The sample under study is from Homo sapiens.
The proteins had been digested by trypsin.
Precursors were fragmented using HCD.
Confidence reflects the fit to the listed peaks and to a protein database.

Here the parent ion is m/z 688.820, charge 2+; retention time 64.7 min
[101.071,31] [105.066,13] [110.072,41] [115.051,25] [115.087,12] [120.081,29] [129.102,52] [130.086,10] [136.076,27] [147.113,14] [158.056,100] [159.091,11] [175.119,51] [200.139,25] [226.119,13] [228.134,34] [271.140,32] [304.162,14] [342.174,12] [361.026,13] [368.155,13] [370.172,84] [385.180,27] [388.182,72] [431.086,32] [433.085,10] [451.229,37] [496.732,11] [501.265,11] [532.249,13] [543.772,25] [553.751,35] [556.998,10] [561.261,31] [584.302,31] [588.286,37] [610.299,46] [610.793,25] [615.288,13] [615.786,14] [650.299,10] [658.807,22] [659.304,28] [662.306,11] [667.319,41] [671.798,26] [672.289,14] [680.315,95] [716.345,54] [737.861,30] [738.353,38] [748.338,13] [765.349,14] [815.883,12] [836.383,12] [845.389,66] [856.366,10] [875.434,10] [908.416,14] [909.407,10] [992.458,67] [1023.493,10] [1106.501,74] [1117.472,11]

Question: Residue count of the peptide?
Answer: The peptide is 10 residues long.

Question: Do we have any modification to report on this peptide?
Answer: Yes, record carbamylation on the N-terminus.

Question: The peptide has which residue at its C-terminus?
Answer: R, that is, arginine.

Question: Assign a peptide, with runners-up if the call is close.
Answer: (carb)-NLNFEQHFER
Est. probability: 0.99

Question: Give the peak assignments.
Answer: 101.071 is immonium Q | 110.072 is immonium H | 120.081 is immonium F | 158.056 is b1 | 175.119 is y1 | 200.139 is int(LN-CO) | 228.134 is int(LN) | 271.140 is b2 | 304.162 is y2 | 368.155 is b3-NH3 | 385.180 is b3 | 451.229 is y3 | 496.732 is y7++ | 532.249 is b4 | 553.751 is y8++ | 588.286 is y4 | 610.299 is y9++ | 680.315 is precursor-NH3++ | 716.345 is y5 | 845.389 is y6 | 992.458 is y7 | 1106.501 is y8

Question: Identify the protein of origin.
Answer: AT-rich interactive domain-containing protein 4A (ARID4A, P29374), residues 897 to 906.